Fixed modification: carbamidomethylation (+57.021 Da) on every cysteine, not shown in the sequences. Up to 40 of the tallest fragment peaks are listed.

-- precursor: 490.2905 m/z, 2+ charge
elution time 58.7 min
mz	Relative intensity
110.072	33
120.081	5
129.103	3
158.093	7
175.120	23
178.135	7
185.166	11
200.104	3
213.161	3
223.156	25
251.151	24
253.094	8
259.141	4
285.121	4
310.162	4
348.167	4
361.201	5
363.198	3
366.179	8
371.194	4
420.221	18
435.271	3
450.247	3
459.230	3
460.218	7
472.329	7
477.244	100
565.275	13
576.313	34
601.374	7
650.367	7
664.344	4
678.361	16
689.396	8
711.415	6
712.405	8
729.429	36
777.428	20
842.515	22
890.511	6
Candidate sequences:
1. HLQELLAR | 99%
Mods: none
Elemental formula: C43H74N14O12
Calculated monoisotopic mass: 978.5611 Da
Precursor mass error: +5.5 ppm
Intensity explained: 40%
Bond coverage: 5 of 7
Measured neutral mass: 978.566 Da
Order not fixed by the main ion series: L5-A7
Ion assignments:
  110.072 imm. H
  158.093 y1-NH3
  175.120 y1
  223.156 a2
  251.151 b2
  361.201 b3-H2O
  371.194 internal-LQE
  472.329 y4
  601.374 y5
  711.415 y6-H2O
  712.405 y6-NH3
  729.429 y6
  842.515 y7

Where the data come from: organism=Homo sapiens. The technique used to fragment the peptides was HCD.